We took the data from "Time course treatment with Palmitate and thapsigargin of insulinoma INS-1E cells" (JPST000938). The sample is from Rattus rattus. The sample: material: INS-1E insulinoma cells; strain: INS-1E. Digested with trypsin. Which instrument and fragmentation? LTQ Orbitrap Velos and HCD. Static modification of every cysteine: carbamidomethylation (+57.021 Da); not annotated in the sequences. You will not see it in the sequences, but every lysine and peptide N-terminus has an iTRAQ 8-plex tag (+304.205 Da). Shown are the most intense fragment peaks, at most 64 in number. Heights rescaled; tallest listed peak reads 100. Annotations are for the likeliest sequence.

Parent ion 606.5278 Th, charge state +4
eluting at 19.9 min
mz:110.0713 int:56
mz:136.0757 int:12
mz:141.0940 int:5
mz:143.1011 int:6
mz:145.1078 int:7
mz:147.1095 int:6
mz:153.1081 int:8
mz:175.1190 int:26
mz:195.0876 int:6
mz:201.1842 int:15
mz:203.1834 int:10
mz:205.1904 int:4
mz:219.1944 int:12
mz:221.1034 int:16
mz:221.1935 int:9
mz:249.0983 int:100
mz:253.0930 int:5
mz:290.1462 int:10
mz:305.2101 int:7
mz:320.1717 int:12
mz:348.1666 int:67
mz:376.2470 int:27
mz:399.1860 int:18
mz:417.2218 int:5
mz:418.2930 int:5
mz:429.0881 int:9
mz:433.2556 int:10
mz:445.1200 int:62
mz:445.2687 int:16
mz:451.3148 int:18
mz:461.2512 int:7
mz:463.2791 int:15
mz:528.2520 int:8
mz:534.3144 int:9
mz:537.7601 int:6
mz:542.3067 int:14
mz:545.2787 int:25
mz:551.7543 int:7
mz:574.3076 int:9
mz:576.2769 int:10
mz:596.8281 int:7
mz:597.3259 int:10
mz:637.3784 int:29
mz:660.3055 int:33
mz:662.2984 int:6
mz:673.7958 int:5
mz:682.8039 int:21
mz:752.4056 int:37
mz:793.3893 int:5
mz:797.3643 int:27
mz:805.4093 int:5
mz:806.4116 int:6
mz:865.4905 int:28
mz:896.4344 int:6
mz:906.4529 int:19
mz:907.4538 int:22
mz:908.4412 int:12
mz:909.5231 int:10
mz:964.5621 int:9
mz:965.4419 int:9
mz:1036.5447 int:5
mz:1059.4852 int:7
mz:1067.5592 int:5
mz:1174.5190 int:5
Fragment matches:
mz,ion
175.1190,y1 +R
417.2218,y3 +NQ
545.2787,y4 +Q
660.3055,y5 +D
797.3643,y6 +H
399.1860,y6^2
896.4344,y7 +V
1059.4852,y8 +Y
1174.5190,y9 +D
376.2470,b1 +A
463.2791,b2 +S
534.3144,b3 +A
793.3893,b6 +SGD
908.4412,b7 +D
965.4419,b8 +G
551.7543,b9^2 +H
682.8039,b11^2 +FD
528.2520,y4-NH3
445.2687,b2-H2O
673.7958,b11-H2O^2
110.0713,H immonium
136.0757,Y immonium
305.2101,intact tag
Best hit: ASASGDDGHFDYVHDQNQR
P(correct): 99%
Modifications: only the fixed ones; Theoretical neutral mass: 2422.0841 Da; Error: -0.8 ppm; Explained intensity: 36%; Backbone bonds with an ion: 15 of 18; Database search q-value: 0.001; Order not shown by the fragments: S4-D6, N17-Q18